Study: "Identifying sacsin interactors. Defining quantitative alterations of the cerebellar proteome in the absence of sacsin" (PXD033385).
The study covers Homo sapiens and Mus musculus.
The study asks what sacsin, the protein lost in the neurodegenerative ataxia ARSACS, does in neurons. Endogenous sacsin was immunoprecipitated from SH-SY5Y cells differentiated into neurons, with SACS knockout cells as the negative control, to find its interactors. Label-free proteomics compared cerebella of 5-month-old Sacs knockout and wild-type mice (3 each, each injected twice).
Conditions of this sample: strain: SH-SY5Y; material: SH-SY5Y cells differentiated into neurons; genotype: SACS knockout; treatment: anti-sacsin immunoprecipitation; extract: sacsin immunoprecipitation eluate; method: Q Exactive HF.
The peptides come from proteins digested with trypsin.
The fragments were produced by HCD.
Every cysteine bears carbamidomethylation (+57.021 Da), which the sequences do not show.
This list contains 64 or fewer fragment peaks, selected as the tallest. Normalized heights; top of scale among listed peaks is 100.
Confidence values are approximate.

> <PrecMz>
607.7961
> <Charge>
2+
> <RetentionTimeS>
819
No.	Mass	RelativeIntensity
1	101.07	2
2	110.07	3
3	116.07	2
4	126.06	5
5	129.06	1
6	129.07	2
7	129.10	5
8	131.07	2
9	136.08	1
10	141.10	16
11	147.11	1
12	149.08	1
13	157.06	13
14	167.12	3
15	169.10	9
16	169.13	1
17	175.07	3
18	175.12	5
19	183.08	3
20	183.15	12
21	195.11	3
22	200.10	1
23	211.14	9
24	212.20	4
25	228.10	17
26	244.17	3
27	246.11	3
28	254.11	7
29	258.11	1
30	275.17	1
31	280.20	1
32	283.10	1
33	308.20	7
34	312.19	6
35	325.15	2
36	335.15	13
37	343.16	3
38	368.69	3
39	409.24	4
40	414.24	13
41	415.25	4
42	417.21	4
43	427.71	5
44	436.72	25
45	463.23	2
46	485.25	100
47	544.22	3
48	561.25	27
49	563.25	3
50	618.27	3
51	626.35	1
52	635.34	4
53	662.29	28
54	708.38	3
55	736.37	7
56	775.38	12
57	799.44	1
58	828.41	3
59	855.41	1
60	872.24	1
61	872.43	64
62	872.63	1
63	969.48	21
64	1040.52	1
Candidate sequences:
* SSAPPITPECR (almost certain, 99%)
PTMs: only the fixed ones | Precursor error: +1.3 ppm | Cleavages seen: 8 of 10 | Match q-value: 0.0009 | Precursor neutral mass: 1213.578 Da
Annotated peaks:
485.25: y(8)^2
872.43: y(7)
662.29: y(5)
561.25: y(4)
436.72: y(7)^2
969.48: y(8)
228.10: b(3)-H2O
141.10: internal AP-CO
157.06: b(2)-H2O
335.15: y(2)
183.15: internal PI-CO
775.38: y(6)
169.10: internal AP
211.14: internal PI
308.20: internal PPI
312.19: internal PIT
427.71: y(7)-H2O^2
175.12: y(1)
409.24: internal PPIT
635.34: internal PPITPE
175.07: b(2)
195.11: internal PP
343.16: b(4)
167.12: internal PP-CO
544.22: y(4)-NH3
246.11: b(3)
325.15: b(4)-H2O
1040.52: y(9)